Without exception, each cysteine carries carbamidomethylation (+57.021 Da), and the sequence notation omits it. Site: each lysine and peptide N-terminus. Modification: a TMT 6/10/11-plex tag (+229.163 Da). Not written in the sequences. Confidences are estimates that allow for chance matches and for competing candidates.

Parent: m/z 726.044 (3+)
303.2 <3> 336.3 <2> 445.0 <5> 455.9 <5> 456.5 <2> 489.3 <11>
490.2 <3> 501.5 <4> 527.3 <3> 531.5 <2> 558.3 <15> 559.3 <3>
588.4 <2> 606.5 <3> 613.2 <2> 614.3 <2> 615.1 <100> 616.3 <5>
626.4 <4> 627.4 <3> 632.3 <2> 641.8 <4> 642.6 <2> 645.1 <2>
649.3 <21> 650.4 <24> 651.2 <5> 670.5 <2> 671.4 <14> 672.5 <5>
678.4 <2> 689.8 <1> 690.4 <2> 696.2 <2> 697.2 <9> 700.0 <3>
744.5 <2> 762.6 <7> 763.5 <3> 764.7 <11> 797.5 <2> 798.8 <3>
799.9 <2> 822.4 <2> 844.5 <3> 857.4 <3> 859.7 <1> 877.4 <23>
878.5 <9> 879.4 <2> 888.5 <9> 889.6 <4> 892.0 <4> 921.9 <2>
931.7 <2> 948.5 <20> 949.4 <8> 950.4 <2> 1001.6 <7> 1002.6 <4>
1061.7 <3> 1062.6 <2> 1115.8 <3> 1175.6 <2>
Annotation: 303.2: y2 +QR, 489.3: y3 +W, 649.3: y4 +C, 877.4: y6 +DL, 948.5: y7 +A, 531.5: y8^2+ +L, 1175.6: y9 +N, 588.4: y9^2+, 671.4: b4, 888.5: b6 +GC, 1001.6: b7 +L, 1115.8: b8 +N, 615.1: b9^2+ +L, 650.4: b10^2+ +A, 764.7: b12^2+ +DL, 844.5: b13^2+ +C, 558.3: b3 or b8^2+, 490.2: y3 isotope, 672.5: b4 isotope, 878.5: y6 isotope, 889.6: b6 isotope, 949.4: y7 isotope, 1002.6: b7 isotope
Sequence: TNIIGCLNLADLCWQR (prob. 99%)
Modified residues: only the fixed ones; Theoretical neutral mass: 2175.1132 Da; Intensity explained: 72%; Backbone bonds with an ion: 9 of 15; Species: Pelagomonas calceolata; Precursor neutral mass: 2175.110 Da; Residues the ladder does not order: T1-I4, G5-C6, D11-L12, Q15-R16

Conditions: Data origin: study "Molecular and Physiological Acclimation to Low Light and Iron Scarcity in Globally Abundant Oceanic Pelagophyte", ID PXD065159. Organism: Pelagomonas calceolata. Conditions of this sample: strain: CCMP1756; material: cells; medium: Aquil synthetic seawater; mixed conditions: iron replete, deplete and resupply at high and low light, day and night, plus pooled reference; fraction: 9. For digestion, trypsin was used. The spectra come from LTQ Orbitrap Velos, and fragmentation was by CID. Fragments were measured at unit resolution, so match them within 0.5 m/z.